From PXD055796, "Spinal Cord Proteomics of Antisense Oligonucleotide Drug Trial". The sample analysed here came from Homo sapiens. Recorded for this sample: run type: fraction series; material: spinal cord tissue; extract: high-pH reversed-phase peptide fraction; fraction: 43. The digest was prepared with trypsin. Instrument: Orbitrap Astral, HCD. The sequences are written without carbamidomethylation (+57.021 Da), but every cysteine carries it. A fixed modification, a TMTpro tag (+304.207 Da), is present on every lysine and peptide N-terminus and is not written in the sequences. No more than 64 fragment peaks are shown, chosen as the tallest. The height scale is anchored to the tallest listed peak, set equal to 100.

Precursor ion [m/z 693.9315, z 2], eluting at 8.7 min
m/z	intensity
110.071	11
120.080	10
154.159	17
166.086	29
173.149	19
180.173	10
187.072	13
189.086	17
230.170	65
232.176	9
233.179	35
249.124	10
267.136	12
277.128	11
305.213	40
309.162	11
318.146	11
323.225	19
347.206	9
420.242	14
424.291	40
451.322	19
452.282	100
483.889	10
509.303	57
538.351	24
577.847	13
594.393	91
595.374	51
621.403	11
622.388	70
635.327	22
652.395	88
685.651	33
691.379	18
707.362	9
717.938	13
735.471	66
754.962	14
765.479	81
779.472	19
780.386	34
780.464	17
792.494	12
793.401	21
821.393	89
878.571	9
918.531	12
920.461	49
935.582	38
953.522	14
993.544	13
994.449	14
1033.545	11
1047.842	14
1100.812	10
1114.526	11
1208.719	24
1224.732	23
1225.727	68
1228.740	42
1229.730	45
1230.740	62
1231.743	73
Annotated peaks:
- y1, 451.322
- y2, 538.351
- y3, 595.374
- y4, 652.395
- y5, 765.479
- y6, 878.571
- y7, 935.582
- b1, 452.282
- b2, 509.303
- b3, 622.388
- b4, 735.471
- b5, 792.494
- b7-H2O, 918.531
- a1, 424.291
- a3, 594.393
- imm(F), 120.080
- cleaved tag, 305.213
ID: FGLLGGSK
Est. probability: 0.99
Modified residues: only the fixed ones
Formula: C52[13C]14H109N11[15N]4O16
Matched intensity: 42%
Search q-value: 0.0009
Order not fixed by the main ion series: none